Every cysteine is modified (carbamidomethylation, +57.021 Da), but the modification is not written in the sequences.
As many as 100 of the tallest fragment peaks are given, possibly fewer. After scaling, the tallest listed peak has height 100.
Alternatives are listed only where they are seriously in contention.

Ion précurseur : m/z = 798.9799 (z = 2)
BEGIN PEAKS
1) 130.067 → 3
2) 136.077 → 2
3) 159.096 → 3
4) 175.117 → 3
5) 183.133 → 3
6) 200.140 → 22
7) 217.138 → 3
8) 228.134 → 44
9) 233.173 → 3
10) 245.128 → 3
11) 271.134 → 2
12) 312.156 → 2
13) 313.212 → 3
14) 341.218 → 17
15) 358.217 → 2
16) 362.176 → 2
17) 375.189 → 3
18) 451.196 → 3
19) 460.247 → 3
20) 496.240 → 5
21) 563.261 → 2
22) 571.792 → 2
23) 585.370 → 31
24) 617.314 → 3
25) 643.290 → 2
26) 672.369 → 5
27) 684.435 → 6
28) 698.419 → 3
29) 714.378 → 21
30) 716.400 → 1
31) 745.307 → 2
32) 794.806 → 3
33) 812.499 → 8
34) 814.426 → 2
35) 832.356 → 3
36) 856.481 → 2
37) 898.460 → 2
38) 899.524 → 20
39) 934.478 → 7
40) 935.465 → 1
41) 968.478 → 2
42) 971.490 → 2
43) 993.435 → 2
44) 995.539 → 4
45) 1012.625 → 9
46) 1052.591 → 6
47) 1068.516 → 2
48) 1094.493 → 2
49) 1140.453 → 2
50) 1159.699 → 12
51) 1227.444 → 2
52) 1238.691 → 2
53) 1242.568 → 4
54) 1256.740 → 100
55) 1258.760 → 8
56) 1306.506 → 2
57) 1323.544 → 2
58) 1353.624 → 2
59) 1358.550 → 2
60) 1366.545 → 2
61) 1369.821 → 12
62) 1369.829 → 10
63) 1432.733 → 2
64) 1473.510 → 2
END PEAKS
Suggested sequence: NILPFLSQVPSLLR 99%
Chemical formula: C75H125N19O19
Calculated monoisotopic mass: 1595.9399 Da
Intensity explained: 66%
Neutral mass: 1595.945 Da
Order not shown by the fragments: N1-I2, P10-L13
Ions assigned: 175.117 -> y1, 200.140 -> a2, 228.134 -> b2, 245.128 -> int(PF), 341.218 -> b3, 585.370 -> y5, 672.369 -> int(PFLSQV), 684.435 -> y6, 698.419 -> b6, 812.499 -> y7, 899.524 -> y8, 995.539 -> b9-NH3, 1012.625 -> y9, 1159.699 -> y10, 1256.740 -> y11, 1369.821 -> y12

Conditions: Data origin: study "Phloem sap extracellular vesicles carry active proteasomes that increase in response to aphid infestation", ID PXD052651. This one is from Cucumis melo var. momordica. The sample: material: phloem sap extracellular vesicles. Proteolysis was carried out with trypsin. Acquired on TripleTOF 5600.